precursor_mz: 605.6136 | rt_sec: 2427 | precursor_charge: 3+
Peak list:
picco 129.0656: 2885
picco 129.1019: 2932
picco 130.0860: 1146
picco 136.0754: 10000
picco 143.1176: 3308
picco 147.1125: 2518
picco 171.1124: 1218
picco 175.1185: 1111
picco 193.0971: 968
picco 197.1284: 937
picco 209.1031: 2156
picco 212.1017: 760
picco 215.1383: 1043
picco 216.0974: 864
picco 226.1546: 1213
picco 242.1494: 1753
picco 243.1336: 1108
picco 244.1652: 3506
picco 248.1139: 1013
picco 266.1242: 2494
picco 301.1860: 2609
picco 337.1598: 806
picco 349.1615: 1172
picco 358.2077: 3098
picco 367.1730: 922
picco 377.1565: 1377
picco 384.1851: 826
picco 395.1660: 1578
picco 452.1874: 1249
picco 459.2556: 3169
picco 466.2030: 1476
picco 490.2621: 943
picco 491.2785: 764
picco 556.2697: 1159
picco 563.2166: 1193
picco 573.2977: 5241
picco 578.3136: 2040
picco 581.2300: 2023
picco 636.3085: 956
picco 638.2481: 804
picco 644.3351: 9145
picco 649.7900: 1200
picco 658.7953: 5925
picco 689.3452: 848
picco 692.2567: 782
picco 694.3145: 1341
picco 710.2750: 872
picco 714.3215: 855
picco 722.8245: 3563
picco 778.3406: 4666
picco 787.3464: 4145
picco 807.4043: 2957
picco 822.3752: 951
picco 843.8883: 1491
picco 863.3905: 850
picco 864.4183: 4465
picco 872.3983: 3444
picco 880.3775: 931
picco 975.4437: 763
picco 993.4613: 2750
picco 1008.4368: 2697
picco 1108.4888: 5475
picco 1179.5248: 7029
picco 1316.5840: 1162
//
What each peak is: y1 +K 147.11, y2 +P 244.17, y3 +G 301.19, y4 +G 358.21, y5 +T 459.26, y6 +N 573.30, y7 +A 644.34, y8 +Y 807.40, y9 +G 864.42, y10 +E 993.46, y11 +D 1108.49, y12 +A 1179.52, y13 +H 1316.58, y13²⁺ 658.80, y14²⁺ +A 694.31, y15²⁺ +G 722.82, y16²⁺ +E 787.35, y17²⁺ +L 843.89, y18²⁺ +G 872.40, b2 +AG 129.07, b3 +L 242.15, b7 636.31, b9 +AD 822.38, b11 +EG 1008.44, y1-H2O 129.10, y1-NH3 130.09, y2-H2O 226.15, y6-NH3 556.27, y10-H2O 975.44, y13-H2O²⁺ 649.79, y16-H2O²⁺ 778.34, y18-H2O²⁺ 863.39, int(GL-CO) 143.12, int(GL) 171.11, int(AH) 209.10, int(GGP) 212.10, int(LE-CO) 215.14, int(NT) 216.10, int(LE) 243.13, int(GAH) 266.12, int(GAHA) 337.16, int(EGAH) 395.17, immonium Y 136.08
First choice: AGLEGAHADEGYANTGGPK (very strong)
Chemical formula: C76H115N23O29 | Calculated monoisotopic mass: 1813.8231 Da | Precursor mass error: -2.3 ppm | Bonds covered: 18 of 18 | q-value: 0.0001 | Protein: Caprin-1 dimerization domain-containing protein (AXG93_3472s1110, A0A176WQA0) | Protein's organism: Marchantia polymorpha | Observed mass: 1813.819 Da

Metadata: organism=Marchantia polymorpha. Protease used: trypsin. MS2 spectra: HCD, acquired on Orbitrap Exploris 480.